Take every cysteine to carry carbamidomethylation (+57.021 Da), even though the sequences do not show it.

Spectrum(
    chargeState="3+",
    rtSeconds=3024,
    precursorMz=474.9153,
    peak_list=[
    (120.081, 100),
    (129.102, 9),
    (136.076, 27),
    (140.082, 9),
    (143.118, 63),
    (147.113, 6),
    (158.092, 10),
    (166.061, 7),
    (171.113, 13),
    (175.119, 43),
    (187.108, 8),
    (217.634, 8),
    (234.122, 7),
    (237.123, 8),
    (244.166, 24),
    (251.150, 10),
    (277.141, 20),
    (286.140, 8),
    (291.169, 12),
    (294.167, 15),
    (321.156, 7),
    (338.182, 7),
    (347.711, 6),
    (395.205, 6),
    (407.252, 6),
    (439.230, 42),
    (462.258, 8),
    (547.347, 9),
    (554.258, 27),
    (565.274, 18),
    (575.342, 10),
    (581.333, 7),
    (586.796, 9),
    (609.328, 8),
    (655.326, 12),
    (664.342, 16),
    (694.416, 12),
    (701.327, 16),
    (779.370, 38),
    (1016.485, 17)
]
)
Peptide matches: {"LHRPAFFDTYR": 0.99}
Formula: C67H95N19O16 | Calculated mass: 1421.7204 Da | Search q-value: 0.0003 | Precursor neutral mass: 1421.724 Da | Order taken from the database: P4-A5
Marked peaks:
120.081,imm(F)
136.076,imm(Y)
158.092,y1-17
175.119,y1
251.150,b2
294.167,HR internal
321.156,y2-17
338.182,y2
407.252,b3
439.230,y3
462.258,HRPA internal
547.347,a5
554.258,y4
575.342,b5
586.796,y9(2+)
655.326,y10(2+)
701.327,y5
1016.485,y8
Probably co-isolated: GIDVNFER/2 at m/z 475.24, with b2 171.113, b3 286.140, y4 565.274, y5 664.342, y6 779.370

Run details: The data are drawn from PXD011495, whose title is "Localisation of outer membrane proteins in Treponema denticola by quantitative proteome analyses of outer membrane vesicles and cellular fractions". The sample was taken from Treponema denticola ATCC 35405. Sample conditions: strain: ATCC 35405. Enzymatic digestion was performed using trypsin. Instrument = Q Exactive; fragmentation = HCD.